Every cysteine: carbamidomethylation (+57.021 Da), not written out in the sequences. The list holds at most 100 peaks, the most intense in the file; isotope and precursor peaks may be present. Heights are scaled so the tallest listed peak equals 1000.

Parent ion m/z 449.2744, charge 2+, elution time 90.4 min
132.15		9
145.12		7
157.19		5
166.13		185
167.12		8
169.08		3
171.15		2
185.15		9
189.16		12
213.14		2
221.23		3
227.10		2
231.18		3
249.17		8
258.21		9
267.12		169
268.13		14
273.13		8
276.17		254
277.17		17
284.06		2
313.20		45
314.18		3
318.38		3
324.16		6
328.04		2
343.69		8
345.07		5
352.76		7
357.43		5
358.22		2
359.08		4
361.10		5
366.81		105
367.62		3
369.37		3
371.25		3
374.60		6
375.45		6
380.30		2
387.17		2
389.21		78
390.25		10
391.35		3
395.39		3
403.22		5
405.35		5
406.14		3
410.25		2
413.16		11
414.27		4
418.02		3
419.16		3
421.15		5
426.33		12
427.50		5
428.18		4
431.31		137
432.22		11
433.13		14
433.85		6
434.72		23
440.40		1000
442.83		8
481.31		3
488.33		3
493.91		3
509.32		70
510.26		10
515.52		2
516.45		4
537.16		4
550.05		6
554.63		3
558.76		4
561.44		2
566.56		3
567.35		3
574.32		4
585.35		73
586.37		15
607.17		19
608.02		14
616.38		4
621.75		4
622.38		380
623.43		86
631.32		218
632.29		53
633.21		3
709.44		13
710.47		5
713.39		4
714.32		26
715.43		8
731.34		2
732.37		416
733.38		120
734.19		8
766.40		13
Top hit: AIQPVLSGL - confident, 99%
Modifications: none
Monoisotopic mass: 896.5331 Da
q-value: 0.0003
Specificity: one end was not made by the enzyme
Fragment ions: 276.17 = y3 | 313.20 = b3 | 389.21 = y4 | 390.25 = y4 M+1 | 440.40 = p-H2O++ | 509.32 = b5 | 510.26 = b5 M+1 | 585.35 = y6 | 586.37 = y6 M+1 | 622.38 = b6 | 623.43 = b6 M+1

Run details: The sample derives from Homo sapiens. Sample conditions: method: Orbitrap Fusion Lumos, chymotrypsin digest, CID. The digesting enzyme was chymotrypsin. Fragmentation method: CID. Fragment m/z values are accurate only to about 0.5.